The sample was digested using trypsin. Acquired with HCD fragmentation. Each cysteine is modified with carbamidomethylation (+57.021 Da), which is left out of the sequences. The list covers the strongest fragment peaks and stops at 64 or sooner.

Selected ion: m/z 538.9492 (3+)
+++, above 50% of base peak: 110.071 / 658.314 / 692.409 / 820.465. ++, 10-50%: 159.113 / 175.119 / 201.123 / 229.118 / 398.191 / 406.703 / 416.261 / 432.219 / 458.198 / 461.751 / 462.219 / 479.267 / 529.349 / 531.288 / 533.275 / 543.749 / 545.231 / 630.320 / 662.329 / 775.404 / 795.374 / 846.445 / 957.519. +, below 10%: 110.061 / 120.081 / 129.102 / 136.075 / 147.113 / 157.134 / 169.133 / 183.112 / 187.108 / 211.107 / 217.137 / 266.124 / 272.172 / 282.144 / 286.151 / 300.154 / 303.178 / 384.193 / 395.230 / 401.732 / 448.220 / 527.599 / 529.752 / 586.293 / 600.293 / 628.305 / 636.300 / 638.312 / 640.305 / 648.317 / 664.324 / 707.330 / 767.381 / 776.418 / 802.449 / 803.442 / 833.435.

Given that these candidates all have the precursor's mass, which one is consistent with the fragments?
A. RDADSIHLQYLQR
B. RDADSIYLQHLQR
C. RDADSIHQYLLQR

Answer: C

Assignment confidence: 99%
Labelled peaks: 110.071 (imm H) | 136.075 (imm Y) | 175.119 (y1) | 183.112 (internal SI-H2O) | 201.123 (internal SI) | 266.124 (internal HQ) | 286.151 (y2-NH3) | 303.178 (y2) | 398.191 (b7(2+)) | 416.261 (y3) | 458.198 (b4) | 462.219 (b8(2+)) | 479.267 (y7(2+)) | 529.349 (y4) | 533.275 (parent-NH3(3+)) | 543.749 (b9(2+)) | 545.231 (b5) | 600.293 (b10(2+)) | 630.320 (a6) | 640.305 (b6-H2O) | 648.317 (b11-NH3(2+)) | 658.314 (b6) | 692.409 (y5) | 767.381 (a7) | 795.374 (b7) | 803.442 (y6-NH3) | 820.465 (y6) | 957.519 (y7)
Another precursor seems to contribute: EVALMVQER, charge 2, m/z 537.78; its peaks: 229.118 (b2) | 300.154 (b3) | 432.219 (y3) | 531.288 (y4) | 662.329 (y5) | 846.445 (y7)